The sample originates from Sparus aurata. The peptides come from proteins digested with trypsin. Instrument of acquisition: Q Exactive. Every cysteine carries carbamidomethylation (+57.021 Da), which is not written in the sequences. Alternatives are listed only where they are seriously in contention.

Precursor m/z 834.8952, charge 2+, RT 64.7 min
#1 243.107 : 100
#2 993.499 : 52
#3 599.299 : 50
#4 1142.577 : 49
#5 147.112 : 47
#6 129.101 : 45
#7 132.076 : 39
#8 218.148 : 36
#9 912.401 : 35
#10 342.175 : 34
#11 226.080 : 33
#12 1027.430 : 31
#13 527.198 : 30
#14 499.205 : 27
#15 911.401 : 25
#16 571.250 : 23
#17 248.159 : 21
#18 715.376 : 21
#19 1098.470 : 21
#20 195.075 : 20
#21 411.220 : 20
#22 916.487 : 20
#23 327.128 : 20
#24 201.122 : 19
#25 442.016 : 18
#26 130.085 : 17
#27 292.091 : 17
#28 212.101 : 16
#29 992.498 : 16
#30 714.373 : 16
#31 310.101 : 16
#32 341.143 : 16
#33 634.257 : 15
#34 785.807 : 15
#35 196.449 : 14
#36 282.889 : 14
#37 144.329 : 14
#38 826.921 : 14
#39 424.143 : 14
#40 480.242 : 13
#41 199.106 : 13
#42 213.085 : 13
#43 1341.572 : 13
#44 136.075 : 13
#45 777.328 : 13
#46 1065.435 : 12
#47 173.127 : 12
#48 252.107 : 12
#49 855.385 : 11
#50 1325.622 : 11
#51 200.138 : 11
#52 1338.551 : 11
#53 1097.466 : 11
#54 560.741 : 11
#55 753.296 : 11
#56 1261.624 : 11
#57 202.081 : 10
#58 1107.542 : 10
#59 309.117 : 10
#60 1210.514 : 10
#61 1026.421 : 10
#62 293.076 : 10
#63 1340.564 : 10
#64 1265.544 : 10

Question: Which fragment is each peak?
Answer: 147.112 y1 +K | 218.148 y2 +A | 916.487 y10 | 1142.577 y12 +PE | 202.081 b2 +SN | 527.198 b5 +MGH | 753.296 b7 +PE | 1065.435 b11 | 634.257 b13²⁺ +MA | 1338.551 b14 +A | 129.101 y1-H2O | 130.085 y1-NH3 | 200.138 y2-H2O | 201.122 y2-NH3 | 1261.624 y13-H2O | 499.205 a5

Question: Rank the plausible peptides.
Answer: SNMGHPEPASGMAALAK, probability 0.99
Apparently also in the isolation window: NPDNQADGPWCYTK [z=2] - 212.101 b2 | 248.159 y2 | 327.128 b3 | 411.220 y3 | 571.250 y4 | 911.401 y7 | 1026.421 y8 | 1097.466 y9